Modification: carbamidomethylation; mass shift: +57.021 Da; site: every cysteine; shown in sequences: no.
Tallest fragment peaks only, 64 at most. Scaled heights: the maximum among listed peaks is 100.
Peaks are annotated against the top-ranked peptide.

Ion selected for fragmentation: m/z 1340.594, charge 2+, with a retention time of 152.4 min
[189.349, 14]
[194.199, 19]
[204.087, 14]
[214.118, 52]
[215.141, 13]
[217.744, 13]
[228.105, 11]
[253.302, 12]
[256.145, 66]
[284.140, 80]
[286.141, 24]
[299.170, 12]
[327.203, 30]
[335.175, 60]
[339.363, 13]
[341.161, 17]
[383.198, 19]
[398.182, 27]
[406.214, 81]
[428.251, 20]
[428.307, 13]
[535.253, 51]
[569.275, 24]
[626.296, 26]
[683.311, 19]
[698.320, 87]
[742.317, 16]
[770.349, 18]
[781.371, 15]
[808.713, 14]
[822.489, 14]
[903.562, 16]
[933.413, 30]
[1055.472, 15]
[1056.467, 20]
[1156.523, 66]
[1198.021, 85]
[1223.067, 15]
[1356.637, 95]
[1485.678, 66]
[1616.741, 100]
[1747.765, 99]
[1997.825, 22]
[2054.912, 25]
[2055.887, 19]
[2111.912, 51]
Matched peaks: y3 = 335.175 | y4 = 406.214 | y5 = 535.253 | y6 = 698.320 | y9 = 1055.472 | y10 = 1156.523 | y12 = 1356.637 | y13 = 1485.678 | y14 = 1616.741 | y15 = 1747.765 | y18 = 2054.912 | y19 = 2111.912 | y19^2 = 1056.467 | y21^2 = 1198.021 | b3 = 286.141 | b4 = 383.198 | b5 = 569.275 | b6 = 626.296 | b7 = 683.311 | b8 = 770.349 | b9 = 933.413 | int. LT = 215.141 | int. PW-CO = 256.145 | int. PW = 284.140 | int. PWG = 341.161 | int. PWGG = 398.182
Proposed sequence: VADPWGGSYMMESLTDEIYEAGMK, 0.99
Calculated mass: 2679.1543 Da
Matched intensity: 78%
Backbone bonds with an ion: 16 of 23
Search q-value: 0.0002
From protein: methylmalonyl-CoA mutase (NEMVEDRAFT_v1g238314, A7RHJ6)
Location: 468-491
Taxon: Nematostella vectensis
Residues the ladder does not order: V1-D3, S13-L14, D16-I18, G22-K24

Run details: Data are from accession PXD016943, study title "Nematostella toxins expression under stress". Source organism: Nematostella vectensis. Sample conditions: material: whole polyps (3 females pooled); strain: North Carolina population; treatment: control (20 °C, normal conditions). The digest was prepared with trypsin. The mass spectrometer used was Q Exactive, with HCD as the fragmentation method.